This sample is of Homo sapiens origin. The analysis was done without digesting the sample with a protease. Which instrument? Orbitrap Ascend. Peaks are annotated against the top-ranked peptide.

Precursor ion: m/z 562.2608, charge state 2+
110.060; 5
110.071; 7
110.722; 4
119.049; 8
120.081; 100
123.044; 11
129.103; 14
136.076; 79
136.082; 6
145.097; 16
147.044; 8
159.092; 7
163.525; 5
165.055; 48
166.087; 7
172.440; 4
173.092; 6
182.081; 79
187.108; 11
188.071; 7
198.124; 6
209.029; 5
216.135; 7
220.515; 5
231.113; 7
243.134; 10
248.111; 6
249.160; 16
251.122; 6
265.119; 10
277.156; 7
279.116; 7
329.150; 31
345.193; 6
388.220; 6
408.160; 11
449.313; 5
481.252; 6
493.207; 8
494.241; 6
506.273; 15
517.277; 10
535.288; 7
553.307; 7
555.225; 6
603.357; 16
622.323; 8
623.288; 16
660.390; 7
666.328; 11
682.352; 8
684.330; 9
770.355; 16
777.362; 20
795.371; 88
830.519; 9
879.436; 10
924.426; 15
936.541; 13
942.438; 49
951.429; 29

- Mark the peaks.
  120.081 is imm(F), 136.076 is imm(Y), 145.097 is a2, 173.092 is b2, 182.081 is y1, 198.124 is int. SK-H2O, 216.135 is int. SK, 251.122 is int. FM-CO, 279.116 is int. FM, 329.150 is y2, 388.220 is b4, 408.160 is int. FME, 494.241 is int. SKFM, 517.277 is b5-H2O, 535.288 is b5, 555.225 is int. FMEF, 666.328 is b6, 777.362 is b7-H2O, 795.371 is b7, 924.426 is b8-H2O, 942.438 is b8, 951.429 is y7

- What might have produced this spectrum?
  #1 ATSKFMEFY - 0.99